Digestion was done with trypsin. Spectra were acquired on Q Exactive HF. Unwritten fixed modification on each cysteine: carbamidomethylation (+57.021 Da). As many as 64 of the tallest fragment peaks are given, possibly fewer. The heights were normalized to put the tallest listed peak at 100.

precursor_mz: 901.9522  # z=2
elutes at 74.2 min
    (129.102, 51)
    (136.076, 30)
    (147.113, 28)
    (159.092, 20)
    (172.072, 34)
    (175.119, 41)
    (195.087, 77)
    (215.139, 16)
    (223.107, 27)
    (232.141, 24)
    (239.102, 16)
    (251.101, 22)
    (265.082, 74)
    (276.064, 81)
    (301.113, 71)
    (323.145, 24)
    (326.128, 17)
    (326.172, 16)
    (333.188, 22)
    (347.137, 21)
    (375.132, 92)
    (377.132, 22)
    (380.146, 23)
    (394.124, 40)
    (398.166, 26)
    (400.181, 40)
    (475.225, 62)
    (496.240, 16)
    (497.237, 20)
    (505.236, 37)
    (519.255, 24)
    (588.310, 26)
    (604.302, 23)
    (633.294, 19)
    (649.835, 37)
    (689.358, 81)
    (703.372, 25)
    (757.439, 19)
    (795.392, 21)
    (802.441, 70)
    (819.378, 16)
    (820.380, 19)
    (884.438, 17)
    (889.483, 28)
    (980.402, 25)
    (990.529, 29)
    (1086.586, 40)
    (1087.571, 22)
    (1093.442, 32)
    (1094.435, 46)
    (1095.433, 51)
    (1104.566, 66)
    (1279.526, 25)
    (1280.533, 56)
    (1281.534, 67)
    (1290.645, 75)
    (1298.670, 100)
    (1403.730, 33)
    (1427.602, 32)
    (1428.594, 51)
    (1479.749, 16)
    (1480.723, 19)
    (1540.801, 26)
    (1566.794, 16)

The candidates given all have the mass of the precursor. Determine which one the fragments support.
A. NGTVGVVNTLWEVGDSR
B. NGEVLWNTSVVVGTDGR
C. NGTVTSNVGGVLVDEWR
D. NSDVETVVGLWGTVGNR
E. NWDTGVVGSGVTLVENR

It's B: NGEVLWNTSVVVGTDGR.

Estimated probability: 0.99
Annotated peaks:
159.09 imm W
172.07 b2
175.12 y1
232.14 y2
301.11 b3
400.18 b4
496.24 b5-NH3
505.24 y5
604.30 y6
703.37 y7
802.44 y8
889.48 y9
990.53 y10
1104.57 y11
1290.65 y12
1298.67 b12
1403.73 y13
Probable co-eluting peptide: CDVFWNCWNGEASR (2+, m/z 900.86): b2 276.06, y3 333.19, b3 375.13, y5 519.26, y6 633.29, y7 819.38, y9 1093.44, y10 1279.53